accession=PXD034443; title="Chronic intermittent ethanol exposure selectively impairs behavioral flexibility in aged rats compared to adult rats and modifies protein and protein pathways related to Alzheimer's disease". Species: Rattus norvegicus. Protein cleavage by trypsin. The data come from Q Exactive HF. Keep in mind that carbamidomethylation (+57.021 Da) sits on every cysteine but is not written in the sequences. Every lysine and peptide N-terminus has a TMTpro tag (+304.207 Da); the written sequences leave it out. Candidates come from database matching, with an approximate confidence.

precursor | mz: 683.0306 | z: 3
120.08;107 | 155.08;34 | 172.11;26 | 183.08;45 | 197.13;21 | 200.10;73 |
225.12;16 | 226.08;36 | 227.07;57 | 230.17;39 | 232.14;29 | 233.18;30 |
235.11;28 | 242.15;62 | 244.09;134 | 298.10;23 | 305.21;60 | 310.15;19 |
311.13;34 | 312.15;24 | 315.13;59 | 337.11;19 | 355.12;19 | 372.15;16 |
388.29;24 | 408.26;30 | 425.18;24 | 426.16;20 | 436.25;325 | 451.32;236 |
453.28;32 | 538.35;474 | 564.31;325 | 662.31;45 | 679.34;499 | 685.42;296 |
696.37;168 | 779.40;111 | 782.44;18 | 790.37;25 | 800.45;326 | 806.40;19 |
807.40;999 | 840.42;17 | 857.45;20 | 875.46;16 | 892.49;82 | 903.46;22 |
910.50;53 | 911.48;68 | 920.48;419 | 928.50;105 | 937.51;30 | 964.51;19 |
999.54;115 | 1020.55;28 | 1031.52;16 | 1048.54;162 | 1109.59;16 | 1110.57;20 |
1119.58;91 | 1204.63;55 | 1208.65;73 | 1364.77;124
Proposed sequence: MQDQLQAQDFSK (99%)
Molecular formula: C76[13C]14H145N19[15N]4O28S | Monoisotopic mass: 2046.0701 Da | Error: -0.1 ppm | Source protein: EH domain-containing protein 3 (Ehd3, Q8R491) | Position in protein: 359-370 | Protein's organism: Rattus norvegicus | Precursor neutral mass: 2046.070 Da
Matched peaks:
120.08;107 <Imm-F> | 155.08;34 <?> | 172.11;26 <internal QA-CO> | 183.08;45 <?> | 197.13;21 <?> | 200.10;73 <internal QA> |
225.12;16 <?> | 226.08;36 <?> | 227.07;57 <?> | 230.17;39 <?> | 232.14;29 <?> | 233.18;30 <?> |
235.11;28 <internal FS> | 242.15;62 <internal QL> | 244.09;134 <internal QD> | 298.10;23 <?> | 305.21;60 <intact tag> | 310.15;19 <?> |
311.13;34 <?> | 312.15;24 <?> | 315.13;59 <internal AQD> | 337.11;19 <?> | 355.12;19 <?> | 372.15;16 <internal QDQ> |
388.29;24 <?> | 408.26;30 <a1+> | 425.18;24 <?> | 426.16;20 <?> | 436.25;325 <b1+> | 451.32;236 <y1+> |
453.28;32 <?> | 538.35;474 <y2+> | 564.31;325 <b2+> | 662.31;45 <b3-NH3+> | 679.34;499 <b3+> | 685.42;296 <y3+> |
696.37;168 <?> | 779.40;111 <a4+> | 782.44;18 <y4-H2O+> | 790.37;25 <b4-NH3+> | 800.45;326 <y4+> | 806.40;19 <?> |
807.40;999 <b4+> | 840.42;17 <?> | 857.45;20 <?> | 875.46;16 <?> | 892.49;82 <a5+> | 903.46;22 <b5-NH3+> |
910.50;53 <y5-H2O+> | 911.48;68 <y5-NH3+> | 920.48;419 <b5+> | 928.50;105 <y5+> | 937.51;30 <?> | 964.51;19 <?> |
999.54;115 <y6+> | 1020.55;28 <a6+> | 1031.52;16 <b6-NH3+> | 1048.54;162 <b6+> | 1109.59;16 <y7-H2O+> | 1110.57;20 <y7-NH3+> |
1119.58;91 <b7+> | 1204.63;55 <?> | 1208.65;73 <?> | 1364.77;124 <?>